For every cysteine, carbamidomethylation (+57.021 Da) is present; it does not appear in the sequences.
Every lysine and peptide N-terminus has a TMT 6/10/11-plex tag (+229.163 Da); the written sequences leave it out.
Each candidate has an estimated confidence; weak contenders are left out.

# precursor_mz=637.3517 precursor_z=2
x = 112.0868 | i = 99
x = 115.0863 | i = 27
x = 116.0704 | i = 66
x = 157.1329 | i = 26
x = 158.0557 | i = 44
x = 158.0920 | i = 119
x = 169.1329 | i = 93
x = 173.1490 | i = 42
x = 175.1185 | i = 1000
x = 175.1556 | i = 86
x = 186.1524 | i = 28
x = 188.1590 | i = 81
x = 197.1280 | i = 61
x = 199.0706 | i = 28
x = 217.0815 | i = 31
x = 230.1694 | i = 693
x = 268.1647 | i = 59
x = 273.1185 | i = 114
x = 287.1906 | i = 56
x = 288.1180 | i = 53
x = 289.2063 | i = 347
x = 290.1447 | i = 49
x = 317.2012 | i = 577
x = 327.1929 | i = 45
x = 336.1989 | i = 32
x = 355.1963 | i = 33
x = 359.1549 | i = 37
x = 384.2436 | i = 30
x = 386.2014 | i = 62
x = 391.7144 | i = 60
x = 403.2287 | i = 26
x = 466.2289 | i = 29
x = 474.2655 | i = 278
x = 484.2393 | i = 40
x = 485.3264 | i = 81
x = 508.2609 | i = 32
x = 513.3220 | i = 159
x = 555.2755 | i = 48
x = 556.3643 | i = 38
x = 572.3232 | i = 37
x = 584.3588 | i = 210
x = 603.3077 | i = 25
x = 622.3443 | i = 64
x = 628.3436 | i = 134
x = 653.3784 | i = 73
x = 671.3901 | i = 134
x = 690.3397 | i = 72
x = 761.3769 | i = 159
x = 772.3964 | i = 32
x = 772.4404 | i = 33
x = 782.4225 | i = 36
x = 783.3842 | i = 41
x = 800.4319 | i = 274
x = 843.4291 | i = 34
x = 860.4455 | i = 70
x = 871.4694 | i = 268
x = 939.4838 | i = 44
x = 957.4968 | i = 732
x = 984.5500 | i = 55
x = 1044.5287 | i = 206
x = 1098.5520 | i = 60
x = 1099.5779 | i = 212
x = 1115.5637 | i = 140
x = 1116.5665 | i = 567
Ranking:
* SPVASEALDR	0.99
Formula: C51[13C]4H93N14[15N]O19; Monoisotopic mass: 1272.6877 Da; Mass error: +0.9 ppm; Protein match: Uncharacterized protein (CHLRE_03g161550v5, A8IFZ1); Organism: Chlamydomonas reinhardtii
Peak identities: 175.1185 y1, 290.1447 y2, 403.2287 y3, 474.2655 y4, 603.3077 y5, 690.3397 y6, 761.3769 y7, 860.4455 y8, 957.4968 y9, 317.2012 b1, 513.3220 b3, 584.3588 b4, 671.3901 b5, 800.4319 b6, 871.4694 b7, 984.5500 b8, 1099.5779 b9, 158.0920 y1-NH3, 273.1185 y2-NH3, 386.2014 y3-NH3, 939.4838 y9-H2O, 653.3784 b5-H2O, 782.4225 b6-H2O, 289.2063 a1, 485.3264 a3, 556.3643 a4, 772.4404 a6, 628.3436 parent-H2O++, 169.1329 int PV-CO, 197.1280 int PV, 199.0706 int SE-H2O, 217.0815 int SE, 268.1647 int PVA, 288.1180 int ASE, 355.1963 int PVAS, 359.1549 int ASEA, 484.2393 int PVASE, 555.2755 int PVASEA, 112.0868 immonium R-NH3, 230.1694 tag ion

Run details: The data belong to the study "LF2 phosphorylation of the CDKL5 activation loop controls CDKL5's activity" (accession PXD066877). The sample was sourced from Chlamydomonas reinhardtii. Conditions of this sample: method: TMT 6-plex, Q Exactive Plus. Digestion was done with trypsin. Fragmentation = HCD.